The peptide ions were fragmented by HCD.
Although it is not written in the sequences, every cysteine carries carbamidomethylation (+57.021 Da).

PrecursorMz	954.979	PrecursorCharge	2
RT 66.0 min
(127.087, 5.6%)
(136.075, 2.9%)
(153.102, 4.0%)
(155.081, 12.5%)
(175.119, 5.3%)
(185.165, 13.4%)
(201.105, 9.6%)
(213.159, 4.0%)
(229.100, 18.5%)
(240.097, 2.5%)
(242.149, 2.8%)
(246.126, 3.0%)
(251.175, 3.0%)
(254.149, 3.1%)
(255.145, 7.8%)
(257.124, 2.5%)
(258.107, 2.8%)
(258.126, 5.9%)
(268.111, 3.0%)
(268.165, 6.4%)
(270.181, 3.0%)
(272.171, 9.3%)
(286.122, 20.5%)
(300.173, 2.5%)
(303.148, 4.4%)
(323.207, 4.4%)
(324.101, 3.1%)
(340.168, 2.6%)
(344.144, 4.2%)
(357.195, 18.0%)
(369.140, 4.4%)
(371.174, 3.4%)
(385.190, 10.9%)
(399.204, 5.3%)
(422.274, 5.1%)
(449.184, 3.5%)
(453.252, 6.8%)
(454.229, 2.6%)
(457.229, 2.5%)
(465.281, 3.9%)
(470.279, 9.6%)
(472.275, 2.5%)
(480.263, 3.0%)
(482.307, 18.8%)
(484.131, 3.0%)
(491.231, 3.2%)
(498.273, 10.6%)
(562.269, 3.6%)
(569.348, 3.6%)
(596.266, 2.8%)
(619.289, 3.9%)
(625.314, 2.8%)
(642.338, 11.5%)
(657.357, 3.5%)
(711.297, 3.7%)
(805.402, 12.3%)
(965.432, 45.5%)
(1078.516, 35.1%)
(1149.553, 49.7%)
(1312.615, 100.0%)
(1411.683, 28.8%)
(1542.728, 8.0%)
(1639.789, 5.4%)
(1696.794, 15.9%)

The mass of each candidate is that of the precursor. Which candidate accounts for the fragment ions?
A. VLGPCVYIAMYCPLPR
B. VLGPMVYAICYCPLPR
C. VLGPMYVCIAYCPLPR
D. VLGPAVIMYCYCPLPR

VLGPMVYAICYCPLPR, option B. The number of matched b and y ions is 10 for A, 16 for B, 13 for C and 11 for D.

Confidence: 99%
Annotated peaks: 127.09 [internal GP-CO]; 136.08 [imm. Y]; 155.08 [internal GP]; 175.12 [y1]; 185.17 [a2]; 201.11 [internal PM-CO]; 213.16 [b2]; 229.10 [internal PM]; 255.15 [y2-NH3]; 268.17 [internal LGP]; 270.18 [b3]; 272.17 [y2]; 286.12 [internal GPM]; 324.10 [internal CY]; 371.17 [internal CPL]; 385.19 [internal GPMV]; 399.20 [internal LGPM]; 465.28 [y4-NH3]; 470.28 [a5]; 480.26 [b5-H2O]; 482.31 [y4]; 484.13 [internal CYC]; 491.23 [internal PMVY]; 498.27 [b5]; 562.27 [internal PMVYA]; 625.31 [y5-NH3]; 642.34 [y5]; 805.40 [y6]; 965.43 [y7]; 1078.52 [y8]; 1149.55 [y9]; 1312.62 [y10]; 1411.68 [y11]; 1542.73 [y12]; 1639.79 [y13]; 1696.79 [y14]